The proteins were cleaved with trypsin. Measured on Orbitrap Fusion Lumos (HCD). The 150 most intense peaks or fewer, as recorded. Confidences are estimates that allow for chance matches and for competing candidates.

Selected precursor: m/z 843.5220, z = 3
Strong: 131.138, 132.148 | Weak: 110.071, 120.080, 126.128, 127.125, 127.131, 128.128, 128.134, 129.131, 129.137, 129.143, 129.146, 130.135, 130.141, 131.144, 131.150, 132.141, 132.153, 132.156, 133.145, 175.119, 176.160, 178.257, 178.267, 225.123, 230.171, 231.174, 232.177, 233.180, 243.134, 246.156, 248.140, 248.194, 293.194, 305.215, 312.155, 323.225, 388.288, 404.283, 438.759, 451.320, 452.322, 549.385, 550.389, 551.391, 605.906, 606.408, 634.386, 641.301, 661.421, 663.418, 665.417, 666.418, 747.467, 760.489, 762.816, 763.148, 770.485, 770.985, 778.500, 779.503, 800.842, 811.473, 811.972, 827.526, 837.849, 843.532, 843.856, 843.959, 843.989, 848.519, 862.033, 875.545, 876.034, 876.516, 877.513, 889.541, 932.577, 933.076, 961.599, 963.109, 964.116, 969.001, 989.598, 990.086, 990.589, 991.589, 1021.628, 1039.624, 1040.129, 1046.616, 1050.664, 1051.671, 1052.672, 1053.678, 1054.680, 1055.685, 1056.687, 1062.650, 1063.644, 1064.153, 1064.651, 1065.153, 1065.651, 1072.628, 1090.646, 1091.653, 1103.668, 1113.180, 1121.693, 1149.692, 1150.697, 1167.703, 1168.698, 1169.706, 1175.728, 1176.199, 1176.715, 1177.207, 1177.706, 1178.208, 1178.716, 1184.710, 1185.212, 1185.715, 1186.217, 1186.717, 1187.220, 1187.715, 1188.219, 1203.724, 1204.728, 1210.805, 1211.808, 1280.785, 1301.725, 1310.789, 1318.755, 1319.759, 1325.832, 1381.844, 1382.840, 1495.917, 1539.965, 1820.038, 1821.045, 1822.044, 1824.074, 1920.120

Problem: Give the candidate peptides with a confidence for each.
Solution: (+42.01)-SLSNK(+304.21)LTLDK(+304.21)LDVK(+304.21)
Certainty: 99%
Could also be: none close

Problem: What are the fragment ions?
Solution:
mz,ion
451.320,y1
550.389,y2
665.417,y3
778.500,y4
1210.805,y5
605.906,y5++
1325.832,y6
663.418,y6++
1539.965,y8
770.485,y8++
762.816,y12+++
243.134,b2
876.516,b5
438.759,b5++
989.598,b6
1090.646,b7
1203.724,b8
1318.755,b9
876.034,b10++
932.577,b11++
990.086,b12++
1039.624,b13++
760.489,y4-H2O
225.123,b2-H2O
312.155,b3-H2O
1072.628,b7-H2O
1301.725,b9-NH3
848.519,a5
961.599,a6
1062.650,a7
1175.728,a8
837.849,prec-NH3+++
634.386,int SNK(+304.21)
661.421,int LDK(+304.21)
747.467,int LSNK(+304.21)
305.215,whole tag
126.128,tag reporter
127.125,tag reporter
127.131,tag reporter
128.128,tag reporter
128.134,tag reporter
129.131,tag reporter
129.137,tag reporter
129.143,tag reporter
129.146,tag reporter
130.135,tag reporter
130.141,tag reporter
131.138,tag reporter
131.144,tag reporter
131.150,tag reporter
132.141,tag reporter
132.148,tag reporter
132.153,tag reporter
133.145,tag reporter
452.322,y1 iso1
551.391,y2 iso1
606.408,y5++ iso1
666.418,y3 iso1
763.148,y12+++ iso1
770.985,y8++ iso1
779.503,y4 iso1
877.513,b5 iso1
933.076,b11++ iso1
990.589,b12++ iso1
1040.129,b13++ iso1
1063.644,a7 iso1
1064.651,a7 iso2
1065.651,a7 iso3
1091.653,b7 iso1
1204.728,b8 iso1
1211.808,y5 iso1
1319.759,b9 iso1